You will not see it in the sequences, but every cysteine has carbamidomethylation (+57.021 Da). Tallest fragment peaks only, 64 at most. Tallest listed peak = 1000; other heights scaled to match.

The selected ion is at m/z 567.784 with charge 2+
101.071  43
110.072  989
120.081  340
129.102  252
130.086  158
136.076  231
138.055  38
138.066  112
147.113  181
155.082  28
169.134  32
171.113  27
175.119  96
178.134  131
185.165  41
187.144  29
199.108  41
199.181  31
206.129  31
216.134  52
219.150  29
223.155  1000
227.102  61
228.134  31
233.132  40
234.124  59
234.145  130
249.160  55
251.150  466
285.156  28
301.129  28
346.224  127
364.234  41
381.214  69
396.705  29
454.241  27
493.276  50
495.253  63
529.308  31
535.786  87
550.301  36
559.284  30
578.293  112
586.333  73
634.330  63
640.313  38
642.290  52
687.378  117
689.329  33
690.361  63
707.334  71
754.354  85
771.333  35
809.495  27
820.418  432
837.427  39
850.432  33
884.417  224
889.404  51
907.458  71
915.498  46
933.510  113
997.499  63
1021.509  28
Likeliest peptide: HILEM[Oxidation]NFSK
Est. probability: 0.99
Modifications: oxidation on M5 | Elemental formula: C50H79N13O15S | Explained intensity: 73% | Protein's organism: Homo sapiens | Residues whose order the peaks leave open: none
Assigned peaks:
101.071  43 ?
110.072  989 imm. H
120.081  340 imm. F
129.102  252 y1-H2O
130.086  158 y1-NH3
136.076  231 ?
138.055  38 ?
138.066  112 ?
147.113  181 y1
155.082  28 ?
169.134  32 ?
171.113  27 ?
175.119  96 ?
178.134  131 ?
185.165  41 ?
187.144  29 ?
199.108  41 ?
199.181  31 ?
206.129  31 ?
216.134  52 y2-H2O
219.150  29 ?
223.155  1000 a2
227.102  61 ?
228.134  31 ?
233.132  40 ?
234.124  59 ?
234.145  130 y2
249.160  55 ?
251.150  466 b2
285.156  28 ?
301.129  28 ?
346.224  127 b3-H2O
364.234  41 b3
381.214  69 y3
396.705  29 ?
454.241  27 ?
493.276  50 b4
495.253  63 y4
529.308  31 ?
535.786  87 precursor-CH4SO^2
550.301  36 ?
559.284  30 ?
578.293  112 y5-CH4SO
586.333  73 ?
634.330  63 ?
640.313  38 b5
642.290  52 y5
687.378  117 ?
689.329  33 ?
690.361  63 b6-CH4SO
707.334  71 y6-CH4SO
754.354  85 b6
771.333  35 y6
809.495  27 ?
820.418  432 y7-CH4SO
837.427  39 b7-CH4SO
850.432  33 ?
884.417  224 y7
889.404  51 ?
907.458  71 ?
915.498  46 ?
933.510  113 y8-CH4SO
997.499  63 y8
1021.509  28 ?

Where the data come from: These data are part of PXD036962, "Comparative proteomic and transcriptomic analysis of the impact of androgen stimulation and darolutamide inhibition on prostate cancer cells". The biological source of the sample is Homo sapiens. The sample: strain: VCaP; material: prostate cancer cell line. The protease used was trypsin. Data were collected with HCD fragmentation on Q Exactive Plus.